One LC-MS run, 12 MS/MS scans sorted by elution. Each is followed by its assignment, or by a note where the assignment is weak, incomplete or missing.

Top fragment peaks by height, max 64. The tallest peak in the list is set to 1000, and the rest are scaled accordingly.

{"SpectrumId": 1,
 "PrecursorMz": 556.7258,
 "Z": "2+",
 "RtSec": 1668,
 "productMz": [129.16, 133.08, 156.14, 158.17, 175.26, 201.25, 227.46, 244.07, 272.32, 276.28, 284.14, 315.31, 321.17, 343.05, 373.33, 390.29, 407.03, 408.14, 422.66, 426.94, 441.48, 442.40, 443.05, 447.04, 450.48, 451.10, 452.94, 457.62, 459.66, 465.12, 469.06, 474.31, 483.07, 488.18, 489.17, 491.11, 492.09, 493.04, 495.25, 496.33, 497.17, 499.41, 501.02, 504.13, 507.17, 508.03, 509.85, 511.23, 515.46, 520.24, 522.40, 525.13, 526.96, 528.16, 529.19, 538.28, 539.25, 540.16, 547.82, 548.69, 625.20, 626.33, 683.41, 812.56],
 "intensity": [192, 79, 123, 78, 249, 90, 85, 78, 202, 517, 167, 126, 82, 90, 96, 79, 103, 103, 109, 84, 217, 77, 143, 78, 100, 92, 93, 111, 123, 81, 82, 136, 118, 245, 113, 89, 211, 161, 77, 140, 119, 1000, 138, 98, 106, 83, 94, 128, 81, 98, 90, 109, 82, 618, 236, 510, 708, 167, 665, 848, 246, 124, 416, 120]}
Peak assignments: 158.17 is y1-NH3; 175.26 is y1; 276.28 is y2; 373.33 is b3 or y3-H2O; 488.18 is b4 or y4; 499.41 is y8²⁺; 547.82 is parent-H2O²⁺; 548.69 is parent-NH3²⁺; 625.20 is b5 or y5
Matches:
#1 DPC[Carbamidomethyl]DHPDTR (0.99)
Mass error: +1.6 ppm

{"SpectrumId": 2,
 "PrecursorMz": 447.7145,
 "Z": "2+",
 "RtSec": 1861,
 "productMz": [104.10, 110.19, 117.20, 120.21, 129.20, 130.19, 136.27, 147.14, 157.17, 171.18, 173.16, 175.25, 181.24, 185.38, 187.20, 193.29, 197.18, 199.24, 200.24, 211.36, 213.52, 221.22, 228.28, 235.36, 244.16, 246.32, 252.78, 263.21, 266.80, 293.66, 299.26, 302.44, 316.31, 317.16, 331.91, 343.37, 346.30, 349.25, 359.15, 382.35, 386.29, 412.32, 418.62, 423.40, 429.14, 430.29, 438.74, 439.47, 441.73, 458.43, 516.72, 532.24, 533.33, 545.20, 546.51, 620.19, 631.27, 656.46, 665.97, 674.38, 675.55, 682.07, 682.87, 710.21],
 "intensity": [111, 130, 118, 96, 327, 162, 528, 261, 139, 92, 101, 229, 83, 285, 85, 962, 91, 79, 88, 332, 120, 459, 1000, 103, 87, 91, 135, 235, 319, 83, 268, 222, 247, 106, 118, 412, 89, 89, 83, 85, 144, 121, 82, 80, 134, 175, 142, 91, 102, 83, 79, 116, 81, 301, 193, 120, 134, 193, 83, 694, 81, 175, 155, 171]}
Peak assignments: 129.20 is y1-H2O; 136.27 is immonium Y; 147.14 is y1; 193.29 is a2; 221.22 is b2; 228.28 is y2-H2O; 246.32 is y2; 343.37 is y3; 438.74 is parent-H2O²⁺; 458.43 is y4; 545.20 is y5; 631.27 is b6-H2O; 674.38 is y6; 675.55 is y6 M+1
Matches:
#1 GYESDPVK (0.98)
Mass error: +1.5 ppm

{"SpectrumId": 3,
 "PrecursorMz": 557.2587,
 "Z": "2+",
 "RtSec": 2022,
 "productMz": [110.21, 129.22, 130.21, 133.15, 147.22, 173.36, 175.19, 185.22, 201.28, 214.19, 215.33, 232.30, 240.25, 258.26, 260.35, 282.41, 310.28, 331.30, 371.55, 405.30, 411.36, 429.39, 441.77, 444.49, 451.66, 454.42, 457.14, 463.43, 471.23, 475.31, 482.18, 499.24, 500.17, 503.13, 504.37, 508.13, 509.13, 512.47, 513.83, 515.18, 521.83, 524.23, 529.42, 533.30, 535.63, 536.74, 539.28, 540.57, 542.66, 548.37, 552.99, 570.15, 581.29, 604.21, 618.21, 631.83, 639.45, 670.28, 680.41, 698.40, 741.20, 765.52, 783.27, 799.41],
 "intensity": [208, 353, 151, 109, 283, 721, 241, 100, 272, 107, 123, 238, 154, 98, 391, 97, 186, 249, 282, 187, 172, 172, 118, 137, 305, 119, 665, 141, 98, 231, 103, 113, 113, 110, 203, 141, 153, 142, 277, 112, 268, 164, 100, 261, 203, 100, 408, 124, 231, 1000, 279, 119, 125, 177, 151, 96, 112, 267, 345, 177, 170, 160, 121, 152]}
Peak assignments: 110.21 is immonium H; 173.36 is a2; 175.19 is y1; 201.28 is b2; 240.25 is b3-H2O; 258.26 is b3; 457.14 is y7²⁺ or y3-H2O; 475.31 is y3; 548.37 is parent-H2O²⁺; 604.21 is y4; 639.45 is b6; 741.20 is y5
Matches:
#1 SLGDHEWNR (0.80)
#2 none of these (0.20)

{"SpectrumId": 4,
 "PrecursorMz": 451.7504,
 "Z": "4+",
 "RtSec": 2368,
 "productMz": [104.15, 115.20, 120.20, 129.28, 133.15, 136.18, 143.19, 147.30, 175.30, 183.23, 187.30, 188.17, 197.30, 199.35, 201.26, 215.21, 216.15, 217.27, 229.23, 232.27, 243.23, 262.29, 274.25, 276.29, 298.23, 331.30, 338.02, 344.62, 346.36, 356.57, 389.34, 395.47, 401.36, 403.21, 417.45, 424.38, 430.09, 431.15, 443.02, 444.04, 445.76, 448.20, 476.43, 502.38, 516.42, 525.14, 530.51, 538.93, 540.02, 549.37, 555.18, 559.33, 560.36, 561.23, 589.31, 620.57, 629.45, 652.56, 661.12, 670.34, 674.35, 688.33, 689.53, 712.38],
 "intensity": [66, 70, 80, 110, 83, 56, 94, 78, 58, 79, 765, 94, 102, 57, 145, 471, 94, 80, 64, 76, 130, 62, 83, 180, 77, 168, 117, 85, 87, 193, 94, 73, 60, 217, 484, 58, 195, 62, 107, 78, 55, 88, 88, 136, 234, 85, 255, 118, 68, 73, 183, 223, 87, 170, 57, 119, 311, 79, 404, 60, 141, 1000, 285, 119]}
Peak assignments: -
Matches: no reliable match

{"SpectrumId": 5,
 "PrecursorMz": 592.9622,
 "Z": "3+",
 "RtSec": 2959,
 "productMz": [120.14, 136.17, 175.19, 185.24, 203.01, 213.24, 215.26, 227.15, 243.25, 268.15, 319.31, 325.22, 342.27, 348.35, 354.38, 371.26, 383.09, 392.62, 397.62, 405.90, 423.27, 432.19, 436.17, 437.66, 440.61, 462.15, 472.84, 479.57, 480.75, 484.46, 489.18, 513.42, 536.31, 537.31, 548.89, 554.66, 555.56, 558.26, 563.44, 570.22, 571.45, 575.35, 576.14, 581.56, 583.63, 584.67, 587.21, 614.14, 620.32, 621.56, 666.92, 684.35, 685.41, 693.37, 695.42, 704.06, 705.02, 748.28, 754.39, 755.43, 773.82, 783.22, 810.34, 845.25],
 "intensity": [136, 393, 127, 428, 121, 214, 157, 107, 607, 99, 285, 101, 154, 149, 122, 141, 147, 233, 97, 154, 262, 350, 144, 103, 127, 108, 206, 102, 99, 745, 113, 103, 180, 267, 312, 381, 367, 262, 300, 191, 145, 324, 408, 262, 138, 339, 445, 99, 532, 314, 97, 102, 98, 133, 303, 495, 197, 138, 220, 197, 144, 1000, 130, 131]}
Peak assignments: 136.17 is immonium Y; 175.19 is y1; 185.24 is a2; 213.24 is b2; 319.31 is y3; 371.26 is b4; 405.90 is b8²⁺; 432.19 is y4; 484.46 is y9²⁺; 554.66 is y16³⁺; 563.44 is y5; 587.21 is parent-H2O³⁺; 614.14 is b6; 620.32 is y6; 693.37 is b7-H2O; 704.06 is y13²⁺; 754.39 is y14²⁺; 783.22 is y7 or y15²⁺; 810.34 is b8
Matches:
#1 DPGTSRPVPSYGMLGSR (0.99)
Mass error: +1.3 ppm

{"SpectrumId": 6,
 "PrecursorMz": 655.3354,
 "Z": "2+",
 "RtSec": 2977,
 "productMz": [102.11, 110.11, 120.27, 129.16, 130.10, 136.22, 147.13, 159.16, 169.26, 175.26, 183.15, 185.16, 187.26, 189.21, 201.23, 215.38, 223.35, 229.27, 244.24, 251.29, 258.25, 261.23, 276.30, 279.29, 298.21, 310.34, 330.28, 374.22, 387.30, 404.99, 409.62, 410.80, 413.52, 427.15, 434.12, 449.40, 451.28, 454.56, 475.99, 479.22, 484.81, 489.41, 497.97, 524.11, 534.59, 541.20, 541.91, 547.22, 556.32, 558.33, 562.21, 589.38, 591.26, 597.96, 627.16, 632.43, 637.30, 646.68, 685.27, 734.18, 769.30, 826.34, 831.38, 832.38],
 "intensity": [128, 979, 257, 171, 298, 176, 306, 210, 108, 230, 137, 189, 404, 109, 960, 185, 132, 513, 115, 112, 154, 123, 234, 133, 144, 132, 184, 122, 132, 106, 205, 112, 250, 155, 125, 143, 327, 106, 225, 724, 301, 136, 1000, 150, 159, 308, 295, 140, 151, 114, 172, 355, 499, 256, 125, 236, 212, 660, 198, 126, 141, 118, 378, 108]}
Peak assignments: 110.11 is immonium H; 129.16 is y1-H2O; 130.10 is y1-NH3; 147.13 is y1; 201.23 is a2; 229.27 is b2; 276.30 is y2; 451.28 is a4; 479.22 is b4; 484.81 is y8²⁺; 541.20 is y9²⁺; 558.33 is b5-H2O; 597.96 is y10²⁺; 646.68 is parent-H2O²⁺; 734.18 is y6; 831.38 is y7; 832.38 is y7 M+1
Matches:
#1 DLLHPSLEEEK (0.99)
Mass error: +0.1 ppm

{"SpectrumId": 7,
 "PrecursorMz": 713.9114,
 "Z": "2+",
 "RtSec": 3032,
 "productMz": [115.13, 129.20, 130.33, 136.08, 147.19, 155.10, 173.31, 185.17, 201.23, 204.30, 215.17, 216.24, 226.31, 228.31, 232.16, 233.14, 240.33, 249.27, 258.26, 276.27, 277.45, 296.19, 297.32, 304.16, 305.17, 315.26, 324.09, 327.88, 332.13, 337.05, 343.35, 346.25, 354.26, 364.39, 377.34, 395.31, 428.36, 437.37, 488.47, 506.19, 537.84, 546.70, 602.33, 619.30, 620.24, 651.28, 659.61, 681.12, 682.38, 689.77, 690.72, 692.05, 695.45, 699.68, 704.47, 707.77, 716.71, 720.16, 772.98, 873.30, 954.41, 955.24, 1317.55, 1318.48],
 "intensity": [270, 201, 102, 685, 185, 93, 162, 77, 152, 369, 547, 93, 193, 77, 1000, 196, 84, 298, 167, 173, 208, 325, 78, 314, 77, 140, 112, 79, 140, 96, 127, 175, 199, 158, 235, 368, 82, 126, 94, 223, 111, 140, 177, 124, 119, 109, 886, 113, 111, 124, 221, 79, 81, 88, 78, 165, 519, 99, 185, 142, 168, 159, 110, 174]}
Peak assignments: -
Matches: not identified

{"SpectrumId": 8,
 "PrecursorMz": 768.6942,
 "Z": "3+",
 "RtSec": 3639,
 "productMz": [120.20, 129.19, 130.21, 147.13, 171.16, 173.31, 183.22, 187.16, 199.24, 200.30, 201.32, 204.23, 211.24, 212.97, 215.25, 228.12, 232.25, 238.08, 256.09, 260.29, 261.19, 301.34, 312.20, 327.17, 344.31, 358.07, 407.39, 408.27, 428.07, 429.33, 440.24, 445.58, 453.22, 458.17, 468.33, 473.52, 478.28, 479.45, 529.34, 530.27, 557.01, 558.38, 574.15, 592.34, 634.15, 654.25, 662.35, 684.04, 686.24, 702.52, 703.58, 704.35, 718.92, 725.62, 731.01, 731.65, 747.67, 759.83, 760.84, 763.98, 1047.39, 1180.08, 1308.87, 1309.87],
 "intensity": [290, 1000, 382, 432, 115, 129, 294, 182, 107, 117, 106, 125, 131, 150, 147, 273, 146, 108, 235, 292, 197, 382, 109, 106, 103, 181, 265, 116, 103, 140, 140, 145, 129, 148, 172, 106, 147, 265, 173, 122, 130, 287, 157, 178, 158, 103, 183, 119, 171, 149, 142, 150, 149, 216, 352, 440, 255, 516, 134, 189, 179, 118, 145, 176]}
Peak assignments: 120.20 is immonium F; 129.19 is y1-H2O; 147.13 is y1; 187.16 is b2; 204.23 is y3²⁺; 260.29 is y2; 407.39 is y3; 429.33 is b4; 558.38 is b5; 686.24 is b6
Matches:
#1 EGLEEQSTDAQSFPTYNFLK (0.85)
#2 none of these (0.15)
Mass error: +0.6 ppm

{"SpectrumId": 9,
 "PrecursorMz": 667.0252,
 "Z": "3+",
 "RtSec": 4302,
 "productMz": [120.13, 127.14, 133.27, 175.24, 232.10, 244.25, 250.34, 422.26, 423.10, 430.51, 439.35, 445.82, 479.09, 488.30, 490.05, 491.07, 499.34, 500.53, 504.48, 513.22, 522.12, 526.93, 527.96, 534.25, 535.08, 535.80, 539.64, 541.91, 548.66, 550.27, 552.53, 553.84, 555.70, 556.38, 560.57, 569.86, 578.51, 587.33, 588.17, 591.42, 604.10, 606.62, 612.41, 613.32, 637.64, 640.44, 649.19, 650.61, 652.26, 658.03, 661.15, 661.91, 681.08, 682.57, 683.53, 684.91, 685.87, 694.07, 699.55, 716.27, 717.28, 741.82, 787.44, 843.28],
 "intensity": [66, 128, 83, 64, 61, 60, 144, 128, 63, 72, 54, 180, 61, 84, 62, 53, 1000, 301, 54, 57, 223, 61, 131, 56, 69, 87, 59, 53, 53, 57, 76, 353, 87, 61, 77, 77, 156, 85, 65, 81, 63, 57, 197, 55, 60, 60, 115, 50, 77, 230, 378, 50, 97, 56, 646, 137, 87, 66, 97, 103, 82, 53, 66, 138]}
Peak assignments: -
Matches: not identified

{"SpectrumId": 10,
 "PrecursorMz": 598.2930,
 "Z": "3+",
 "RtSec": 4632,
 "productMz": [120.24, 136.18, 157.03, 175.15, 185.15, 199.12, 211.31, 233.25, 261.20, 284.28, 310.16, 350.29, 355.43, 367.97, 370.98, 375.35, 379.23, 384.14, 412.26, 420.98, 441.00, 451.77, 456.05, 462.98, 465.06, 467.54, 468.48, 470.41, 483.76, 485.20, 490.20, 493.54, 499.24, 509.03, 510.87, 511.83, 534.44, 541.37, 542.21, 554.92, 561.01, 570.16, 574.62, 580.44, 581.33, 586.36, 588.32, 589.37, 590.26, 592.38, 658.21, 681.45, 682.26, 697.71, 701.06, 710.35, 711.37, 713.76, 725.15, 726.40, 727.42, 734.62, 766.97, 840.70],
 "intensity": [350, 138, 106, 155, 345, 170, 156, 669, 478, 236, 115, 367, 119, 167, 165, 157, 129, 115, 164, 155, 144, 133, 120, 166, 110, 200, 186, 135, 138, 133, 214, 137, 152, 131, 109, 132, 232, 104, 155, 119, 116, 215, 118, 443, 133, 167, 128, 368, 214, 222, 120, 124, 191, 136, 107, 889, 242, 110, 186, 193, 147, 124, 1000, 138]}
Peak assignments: 175.15 is y1; 185.15 is y3²⁺; 350.29 is b6²⁺; 499.24 is y9²⁺; 570.16 is y5 or b5
Matches:
#1 SRPQTEPWSPGSNGHR (0.50)
#2 none of these (0.50)

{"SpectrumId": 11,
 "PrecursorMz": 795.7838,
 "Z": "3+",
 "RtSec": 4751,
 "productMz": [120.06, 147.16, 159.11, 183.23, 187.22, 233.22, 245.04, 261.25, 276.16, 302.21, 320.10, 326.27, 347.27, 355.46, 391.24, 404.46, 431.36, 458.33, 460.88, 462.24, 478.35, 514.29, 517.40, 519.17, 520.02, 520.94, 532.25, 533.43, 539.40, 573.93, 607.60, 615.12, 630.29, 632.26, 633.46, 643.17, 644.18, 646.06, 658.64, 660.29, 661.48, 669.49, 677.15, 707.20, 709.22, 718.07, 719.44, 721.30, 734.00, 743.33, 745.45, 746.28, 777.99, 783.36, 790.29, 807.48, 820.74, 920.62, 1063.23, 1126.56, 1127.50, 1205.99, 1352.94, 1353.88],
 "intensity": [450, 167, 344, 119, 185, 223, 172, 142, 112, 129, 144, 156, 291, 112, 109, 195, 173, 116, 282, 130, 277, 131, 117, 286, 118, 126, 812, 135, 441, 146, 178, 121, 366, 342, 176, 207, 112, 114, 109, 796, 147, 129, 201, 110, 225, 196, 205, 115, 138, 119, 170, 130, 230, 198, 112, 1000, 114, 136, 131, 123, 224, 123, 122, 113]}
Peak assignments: 245.04 is y2-NH3; 391.24 is y3; 462.24 is y4; 478.35 is y9²⁺; 519.17 is y5; 520.02 is y5 M+1; 539.40 is b6; 630.29 is b13²⁺; 632.26 is y6; 633.46 is y6 M+1; 658.64 is b14²⁺; 745.45 is y7; 783.36 is y16²⁺; 820.74 is b18²⁺; 1126.56 is y12
Matches:
#1 APVSALPLAPNNLGGGPIILGAESR isolated at M+1 (0.50)
#2 EDRKPRPGPILTFAPPPGLGAAK (0.35)

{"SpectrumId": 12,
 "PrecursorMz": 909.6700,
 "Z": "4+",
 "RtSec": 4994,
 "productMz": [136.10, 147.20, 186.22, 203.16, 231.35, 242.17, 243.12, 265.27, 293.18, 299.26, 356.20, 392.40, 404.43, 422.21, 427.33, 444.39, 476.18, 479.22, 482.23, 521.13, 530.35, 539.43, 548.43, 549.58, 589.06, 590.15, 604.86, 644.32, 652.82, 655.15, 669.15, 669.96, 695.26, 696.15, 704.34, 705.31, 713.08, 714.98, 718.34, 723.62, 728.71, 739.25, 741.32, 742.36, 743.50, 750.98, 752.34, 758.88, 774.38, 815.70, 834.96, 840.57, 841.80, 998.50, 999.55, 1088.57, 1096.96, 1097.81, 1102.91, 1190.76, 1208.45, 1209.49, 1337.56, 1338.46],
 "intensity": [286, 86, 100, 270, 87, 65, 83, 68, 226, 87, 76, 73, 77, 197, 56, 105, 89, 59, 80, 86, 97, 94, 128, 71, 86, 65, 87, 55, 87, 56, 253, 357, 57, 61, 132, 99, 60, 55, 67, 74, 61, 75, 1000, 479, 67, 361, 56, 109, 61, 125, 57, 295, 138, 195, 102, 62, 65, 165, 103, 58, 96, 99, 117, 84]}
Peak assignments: 147.20 is y1; 203.16 is a2; 231.35 is b2; 242.17 is y2-H2O; 243.12 is y2-NH3; 476.18 is y4; 539.43 is y9²⁺; 652.82 is y11²⁺; 704.34 is y6; 718.34 is b6; 739.25 is b12²⁺; 840.57 is b14²⁺; 1097.81 is y28³⁺; 1102.91 is b19²⁺; 1190.76 is y10; 1208.45 is y21²⁺; 1337.56 is y23²⁺
Matches:
#1 MVDEDQDEEEEKDSILGQLQNLQNMDLDTIK (0.99)
Mass error: +0.2 ppm

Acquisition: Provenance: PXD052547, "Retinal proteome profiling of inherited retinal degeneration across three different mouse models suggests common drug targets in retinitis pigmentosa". Material from Mus musculus was analysed. Protease used: trypsin. Peptides were fragmented with HCD and the spectra were recorded on Orbitrap Fusion Lumos. Fragment tolerance: 0.5 m/z.